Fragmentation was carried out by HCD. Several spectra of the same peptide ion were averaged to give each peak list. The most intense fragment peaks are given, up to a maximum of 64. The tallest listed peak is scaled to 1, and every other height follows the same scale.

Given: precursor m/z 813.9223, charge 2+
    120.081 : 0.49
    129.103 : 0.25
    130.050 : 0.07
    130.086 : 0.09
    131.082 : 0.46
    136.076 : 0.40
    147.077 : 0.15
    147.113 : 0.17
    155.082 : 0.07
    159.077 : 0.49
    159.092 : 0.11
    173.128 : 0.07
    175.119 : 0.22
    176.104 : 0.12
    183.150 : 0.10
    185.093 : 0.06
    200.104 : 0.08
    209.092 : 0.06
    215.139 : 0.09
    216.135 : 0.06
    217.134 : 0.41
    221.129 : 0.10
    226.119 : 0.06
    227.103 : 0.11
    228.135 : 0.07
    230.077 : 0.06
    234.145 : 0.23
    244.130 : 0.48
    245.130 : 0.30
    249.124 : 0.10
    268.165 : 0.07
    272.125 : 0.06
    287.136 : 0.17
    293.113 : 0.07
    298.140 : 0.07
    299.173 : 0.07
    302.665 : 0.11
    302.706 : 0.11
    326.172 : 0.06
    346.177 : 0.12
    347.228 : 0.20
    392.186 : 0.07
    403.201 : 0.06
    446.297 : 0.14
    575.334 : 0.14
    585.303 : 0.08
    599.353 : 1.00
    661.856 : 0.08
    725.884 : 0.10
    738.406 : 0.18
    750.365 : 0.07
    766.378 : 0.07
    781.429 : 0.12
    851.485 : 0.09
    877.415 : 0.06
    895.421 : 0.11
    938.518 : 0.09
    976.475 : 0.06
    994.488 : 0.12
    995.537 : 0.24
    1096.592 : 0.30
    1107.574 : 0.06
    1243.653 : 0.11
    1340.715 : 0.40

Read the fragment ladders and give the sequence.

Precursor (2+) at m/z 813.9223: neutral mass 1625.830 Da.

We read the y series from the C-terminus, starting from water plus a proton (19.018):
y1 147.113: +128.095 = K
y2 234.145: +87.032 = S
y3 347.228: +113.083 = L/I
y4 446.297: +99.069 = V
y5 575.334: +129.037 = E
y6 738.406: +163.072 = Y
y7 851.485: +113.079 = L/I
y8 938.518: +87.033 = S
y9 995.537: +57.019 = G
y10 1096.592: +101.055 = T
y11 1243.653: +147.061 = F
y12 1340.715: +97.062 = P
The gap from the last y ion to the whole peptide (MH+) is 286.12, which corresponds to a gap that this step does not resolve

Reading the b ions from the N-terminus, with a proton (1.007) as the start:
b2 159.077: +158.070 = a gap, perhaps A + S, or G + T
b3 287.136: +128.059 = Q

These singly charged ions give only part of the sequence: {158.070}QPFTGSLYEVLSK. Each L may be isoleucine.

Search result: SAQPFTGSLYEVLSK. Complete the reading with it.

Gap 158.070 -> SA (158.069)
Whole peptide: calculated 1625.830 Da, measured 1625.830.

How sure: near certain, 99%
Fragment ions:
ion	m/z
imm(F)	120.081
y1-H2O	129.103
y1-NH3	130.086
a2	131.082
imm(Y)	136.076
y1	147.113
b2	159.077
int. AQ	200.104
y2-H2O	216.135
int. PF-CO	217.134
int. FT-CO	221.129
int. QP	226.119
y2	234.145
int. PF	245.130
int. FT	249.124
b3	287.136
int. YE	293.113
int. PFT	346.177
y3	347.228
int. YEV	392.186
int. PFTG	403.201
y4	446.297
y5	575.334
y12-H2O^2+	661.856
y13-H2O^2+	725.884
y6	738.406
y7	851.485
y8	938.518
y9	995.537
y10	1096.592
y11	1243.653
y12	1340.715